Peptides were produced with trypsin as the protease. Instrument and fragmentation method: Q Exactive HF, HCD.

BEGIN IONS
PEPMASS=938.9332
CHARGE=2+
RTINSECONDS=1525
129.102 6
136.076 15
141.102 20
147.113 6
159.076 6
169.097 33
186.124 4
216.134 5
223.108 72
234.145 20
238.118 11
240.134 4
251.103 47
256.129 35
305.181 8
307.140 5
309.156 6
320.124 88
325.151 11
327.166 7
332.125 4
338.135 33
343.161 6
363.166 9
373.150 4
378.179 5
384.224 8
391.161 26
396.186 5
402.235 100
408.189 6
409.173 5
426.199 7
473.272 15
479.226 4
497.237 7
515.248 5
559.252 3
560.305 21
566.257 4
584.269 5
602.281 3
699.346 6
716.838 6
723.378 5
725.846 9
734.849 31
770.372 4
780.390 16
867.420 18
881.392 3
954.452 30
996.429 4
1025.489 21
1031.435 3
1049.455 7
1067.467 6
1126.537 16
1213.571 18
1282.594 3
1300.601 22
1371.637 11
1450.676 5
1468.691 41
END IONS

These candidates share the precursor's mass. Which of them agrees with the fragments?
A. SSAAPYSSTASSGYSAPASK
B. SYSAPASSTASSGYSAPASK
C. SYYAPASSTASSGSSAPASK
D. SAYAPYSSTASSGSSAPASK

Chosen: B (SYSAPASSTASSGYSAPASK).

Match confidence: 99%
Peak annotations:
129.102	y1-H2O+
136.076	imm(Y)
141.102	int. AP-CO
147.113	y1+
159.076	int. SA
169.097	int. AP
216.134	y2-H2O+
223.108	a2+
234.145	y2+
238.118	int. SAP-H2O
240.134	int. APA
251.103	b2+
256.129	int. SAP
305.181	y3+
320.124	b3-H2O+
327.166	int. SAPA
338.135	b3+
343.161	int. PASS
384.224	y4-H2O+
391.161	b4-H2O+
402.235	y4+
409.173	b4+
473.272	y5+
515.248	int. PASSTA
559.252	b6-H2O+
560.305	y6+
725.846	y16-H2O++
734.849	y16++
770.372	y17++
780.390	y8+
867.420	y9+
954.452	y10+
1025.489	y11+
1126.537	y12+
1213.571	y13+
1282.594	y14-H2O+
1300.601	y14+
1371.637	y15+
1450.676	y16-H2O+
1468.691	y16+